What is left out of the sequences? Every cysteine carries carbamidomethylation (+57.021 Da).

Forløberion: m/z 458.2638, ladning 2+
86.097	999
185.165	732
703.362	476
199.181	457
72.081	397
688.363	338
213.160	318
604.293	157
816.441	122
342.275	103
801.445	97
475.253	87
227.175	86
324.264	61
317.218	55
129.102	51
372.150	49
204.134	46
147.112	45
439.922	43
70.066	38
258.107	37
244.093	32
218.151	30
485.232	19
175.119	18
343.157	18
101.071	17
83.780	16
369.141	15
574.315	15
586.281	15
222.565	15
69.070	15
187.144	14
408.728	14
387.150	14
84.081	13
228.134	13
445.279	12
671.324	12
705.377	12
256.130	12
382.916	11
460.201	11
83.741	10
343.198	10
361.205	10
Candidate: VLVENE[+14.0157]AK (probable)
Mods: methylation on E6 | Monoisotopic mass: 914.5073 Da | Error: +6.3 ppm | Share of listed intensity explained: 69% | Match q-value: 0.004 | Stretches of unproven order: none
Matched peaks:
| m/z | ion |
|---|---|
| 86.10 | imm(L/I) |
| 185.17 | a2+ |
| 703.36 | y6+ |
| 72.08 | imm(V) |
| 213.16 | b2+ |
| 604.29 | y5+ |
| 816.44 | y7+ |
| 475.25 | y4+ |
| 129.10 | y1-H2O+ |
| 147.11 | y1+ |
| 258.11 | int(NE[+14.0157]) |
| 244.09 | int(EN) |
| 218.15 | y2+ |
| 369.14 | int(ENE[+14.0157]-H2O) |
| 586.28 | y5-H2O+ |
| 408.73 | y7++ |
| 387.15 | int(ENE[+14.0157]) |
| 84.08 | imm(K-NH3) |
| 343.20 | y3-H2O+ |
| 361.21 | y3+ |

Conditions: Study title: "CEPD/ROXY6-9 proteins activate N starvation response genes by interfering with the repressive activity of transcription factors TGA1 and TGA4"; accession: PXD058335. Sample origin: Arabidopsis thaliana. Sample conditions: strain: Col-0; material: root; treatment: biotin 150 µM, 1 h; extract: streptavidin pull-down of biotinylated proteins. Cleavage enzyme: trypsin. Which instrument? Q Exactive HF. Fragments with a clear isotope pattern were recalculated as singly charged ions.